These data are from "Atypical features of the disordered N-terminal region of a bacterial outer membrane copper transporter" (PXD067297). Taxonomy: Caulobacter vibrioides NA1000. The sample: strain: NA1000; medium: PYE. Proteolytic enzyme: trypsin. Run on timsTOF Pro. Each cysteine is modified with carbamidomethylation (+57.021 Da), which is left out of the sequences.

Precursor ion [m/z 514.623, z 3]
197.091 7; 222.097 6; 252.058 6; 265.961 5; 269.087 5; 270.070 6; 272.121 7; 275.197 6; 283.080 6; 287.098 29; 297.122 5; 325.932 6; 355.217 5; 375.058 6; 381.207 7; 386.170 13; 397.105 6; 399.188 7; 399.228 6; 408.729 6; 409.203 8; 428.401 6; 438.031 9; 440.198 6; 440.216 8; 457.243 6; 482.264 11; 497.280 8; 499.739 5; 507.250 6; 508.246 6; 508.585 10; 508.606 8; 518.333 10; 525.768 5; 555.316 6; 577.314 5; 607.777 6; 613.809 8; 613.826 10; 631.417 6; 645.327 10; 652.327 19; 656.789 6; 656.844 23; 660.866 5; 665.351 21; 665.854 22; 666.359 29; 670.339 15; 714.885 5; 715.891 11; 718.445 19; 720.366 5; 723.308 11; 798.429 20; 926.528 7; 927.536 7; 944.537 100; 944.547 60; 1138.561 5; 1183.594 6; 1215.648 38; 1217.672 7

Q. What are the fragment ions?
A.
- 272.121: internal GDV
- 287.098: internal NGD
- 518.333: y4
- 631.417: y5
- 656.844: y12-NH3(2+)
- 665.351: y12(2+)
- 665.854: y12(2+) iso1
- 666.359: y12(2+) iso2
- 670.339: internal PESLKD
- 714.885: y13(2+)
- 718.445: y6
- 926.528: y8-H2O
- 927.536: y8-H2O iso1
- 944.537: y8
- 1215.648: y11

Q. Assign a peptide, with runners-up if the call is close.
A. IVNGDVPESLKDKK
ID confidence: 0.99